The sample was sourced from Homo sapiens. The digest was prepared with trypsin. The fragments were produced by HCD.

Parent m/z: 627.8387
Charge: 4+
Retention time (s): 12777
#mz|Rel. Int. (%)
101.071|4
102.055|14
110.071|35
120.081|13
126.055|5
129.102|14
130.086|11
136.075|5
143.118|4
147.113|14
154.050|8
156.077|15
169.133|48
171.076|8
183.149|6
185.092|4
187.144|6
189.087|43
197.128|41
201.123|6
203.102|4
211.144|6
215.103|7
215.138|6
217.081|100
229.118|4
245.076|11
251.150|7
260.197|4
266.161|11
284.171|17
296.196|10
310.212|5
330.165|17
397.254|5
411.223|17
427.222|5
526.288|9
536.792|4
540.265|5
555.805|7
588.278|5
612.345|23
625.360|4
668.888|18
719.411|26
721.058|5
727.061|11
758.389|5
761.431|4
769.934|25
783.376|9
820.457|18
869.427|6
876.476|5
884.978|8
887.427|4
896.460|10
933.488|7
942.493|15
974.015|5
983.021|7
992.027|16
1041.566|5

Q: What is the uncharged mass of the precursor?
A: Evaluating 4 × (m/z − 1.00728) gives 2507.326 Da.

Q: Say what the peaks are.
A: 147.113 y1, 284.171 y2, 397.254 y3, 555.805 y9^2, 612.345 y10^2, 668.888 y11^2, 719.411 y12^2, 769.934 y13^2, 820.457 y14^2, 884.978 y15^2, 942.493 y16^2, 992.027 y17^2, 1041.566 y18^2, 727.061 y19^3, 217.081 b2, 330.165 b3, 427.222 b4, 526.288 b5, 625.360 b6, 869.427 b8, 129.102 y1-18, 130.086 y1-17, 266.161 y2-18, 933.488 y16-18^2, 983.021 y17-18^2, 189.087 a2, 169.133 int(PV-28), 183.149 int(LP-28), 185.092 int(TT-18), 187.144 int(TL-28), 197.128 int(PV), 201.123 int(SL), 203.102 int(TT), 211.144 int(LP), 215.103 int(VD), 215.138 int(TL), 245.076 int(DE), 251.150 int(LH), 296.196 int(PVV), 310.212 int(LPV), 411.223 int(PVVD), 540.265 int(PVVDE), 102.055 immonium E, 110.071 immonium H

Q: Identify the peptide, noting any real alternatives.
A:
1. SELPVVDETTTLLNERNSLLHK (99%)

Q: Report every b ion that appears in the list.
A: b2, b3, b4, b5, b6 and b8.

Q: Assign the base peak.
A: m/z 217.081 = b2; the first 2 residues (SE), charge 1+.

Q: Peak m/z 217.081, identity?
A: The annotation at m/z 217.081 is b2, which stands for the first 2 residues (SE), charge 1+.